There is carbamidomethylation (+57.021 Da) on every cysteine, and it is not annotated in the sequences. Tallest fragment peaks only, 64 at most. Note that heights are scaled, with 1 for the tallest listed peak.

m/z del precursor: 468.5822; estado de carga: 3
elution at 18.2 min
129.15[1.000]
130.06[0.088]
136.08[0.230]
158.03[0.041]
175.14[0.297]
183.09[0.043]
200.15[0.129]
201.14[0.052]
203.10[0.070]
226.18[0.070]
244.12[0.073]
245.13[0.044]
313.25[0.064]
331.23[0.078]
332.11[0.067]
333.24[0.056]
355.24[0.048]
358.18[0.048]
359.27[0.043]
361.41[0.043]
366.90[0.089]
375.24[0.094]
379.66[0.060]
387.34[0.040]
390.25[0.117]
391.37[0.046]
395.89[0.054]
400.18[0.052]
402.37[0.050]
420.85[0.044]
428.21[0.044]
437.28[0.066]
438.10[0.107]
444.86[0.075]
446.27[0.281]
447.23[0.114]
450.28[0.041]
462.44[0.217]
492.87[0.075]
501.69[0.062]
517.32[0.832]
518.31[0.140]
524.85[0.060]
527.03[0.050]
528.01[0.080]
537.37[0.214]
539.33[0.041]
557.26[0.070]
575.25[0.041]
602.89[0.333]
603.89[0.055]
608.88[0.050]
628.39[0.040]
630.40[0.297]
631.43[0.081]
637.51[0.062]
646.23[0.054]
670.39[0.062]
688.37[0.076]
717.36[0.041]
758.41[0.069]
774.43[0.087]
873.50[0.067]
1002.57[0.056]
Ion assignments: 175.14 = y1, 375.24 = y3, 446.27 = y4, 517.32 = y5, 630.40 = y6, 758.41 = y7, 873.50 = y8, 437.28 = y8 2+, 1002.57 = y9, 537.37 = y10 2+, 602.89 = y11 2+, 200.15 = b2, 331.23 = b3, 646.23 = b6, 774.43 = b7, 358.18 = y3-NH3, 313.25 = b3-H2O, 447.23 = y4 13C, 518.31 = y5 13C, 631.43 = y6 13C
Candidate peptides:
#1 AKMAEDKIAAAER (confident, 99%)
Modified residues: none
Calculated monoisotopic mass: 1402.7238 Da
Precursor error: +0.7 ppm
Matched intensity: 47%
Backbone bonds with an ion: 10 of 12
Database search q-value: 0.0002
Residues the ladder does not order: A1-K2, A11-E12

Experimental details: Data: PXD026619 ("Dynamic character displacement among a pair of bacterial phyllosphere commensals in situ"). The study's record names Rhizobium sp. Leaf68 and Sphingomonas sp. Leaf257. Enzyme used for proteolysis: trypsin. The spectra come from Orbitrap Fusion, and fragmentation was by HCD. Low-resolution MS/MS; allow 0.5 m/z on fragment masses.